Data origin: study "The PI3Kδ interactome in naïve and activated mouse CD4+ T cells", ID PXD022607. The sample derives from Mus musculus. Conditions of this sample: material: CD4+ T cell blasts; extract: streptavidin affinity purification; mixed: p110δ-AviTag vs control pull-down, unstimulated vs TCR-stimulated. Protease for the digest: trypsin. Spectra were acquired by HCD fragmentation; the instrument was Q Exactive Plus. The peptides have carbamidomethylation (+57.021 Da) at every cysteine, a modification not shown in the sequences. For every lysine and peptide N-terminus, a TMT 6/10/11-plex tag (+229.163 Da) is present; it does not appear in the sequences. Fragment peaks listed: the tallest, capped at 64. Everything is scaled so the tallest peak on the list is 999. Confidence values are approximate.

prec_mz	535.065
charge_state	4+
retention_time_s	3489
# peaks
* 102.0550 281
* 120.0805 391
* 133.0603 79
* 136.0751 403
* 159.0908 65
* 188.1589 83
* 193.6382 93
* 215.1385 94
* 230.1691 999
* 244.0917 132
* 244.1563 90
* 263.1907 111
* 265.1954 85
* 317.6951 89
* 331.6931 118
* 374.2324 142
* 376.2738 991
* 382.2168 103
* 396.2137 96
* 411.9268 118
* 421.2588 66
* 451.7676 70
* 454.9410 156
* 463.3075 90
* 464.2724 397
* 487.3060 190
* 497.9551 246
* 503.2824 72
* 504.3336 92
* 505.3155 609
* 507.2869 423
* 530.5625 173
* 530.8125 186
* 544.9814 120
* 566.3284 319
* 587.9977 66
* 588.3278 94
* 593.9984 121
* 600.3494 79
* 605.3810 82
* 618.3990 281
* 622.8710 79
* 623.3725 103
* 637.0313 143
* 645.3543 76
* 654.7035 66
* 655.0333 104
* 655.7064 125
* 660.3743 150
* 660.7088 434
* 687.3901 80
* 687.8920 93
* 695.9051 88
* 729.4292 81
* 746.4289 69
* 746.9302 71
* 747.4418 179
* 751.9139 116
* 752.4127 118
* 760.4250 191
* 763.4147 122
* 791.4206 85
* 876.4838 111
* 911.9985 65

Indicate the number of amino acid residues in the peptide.
Residues: 11.

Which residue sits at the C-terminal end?
K = lysine.

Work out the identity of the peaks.
ion	m/z
imm E	102.0550
imm F	120.0805
b1++	193.6382
tag ion	230.1691
y2-H2O++	244.1563
b3++	331.6931
y1	376.2738
b4++	396.2137
b6+++	421.2588
b7+++	464.2724
y2-H2O	487.3060
y2	505.3155
b8+++	507.2869
parent-H2O++++	530.5625
parent-NH3++++	530.8125
b9+++	544.9814
b5-NH3++	566.3284
b10+++	587.9977
b10+++ M+1	588.3278
y3	618.3990
b6-NH3++	622.8710
b6-NH3++ M+1	623.3725
b3-NH3	645.3543
b7-NH3++	687.3901
b7-NH3++ M+1	687.8920
b7++	695.9051
y4-H2O	729.4292
y4	747.4418
b8-NH3++	751.9139
b8-NH3++ M+1	752.4127
b8++	760.4250
FEEK internal	763.4147
b4	791.4206
y5	876.4838

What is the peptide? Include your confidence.
#1 RFEEKLEELEK - secure

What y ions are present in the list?
y1, y2, y3, y4 and y5.

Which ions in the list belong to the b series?
b1, b3, b4, b6, b7, b8, b9 and b10.

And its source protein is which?
Antiviral innate immune response receptor RIG-I (Rigi, Q6Q899), residues 590 to 600.

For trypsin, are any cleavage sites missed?
The peptide has 2, after R1 and K5.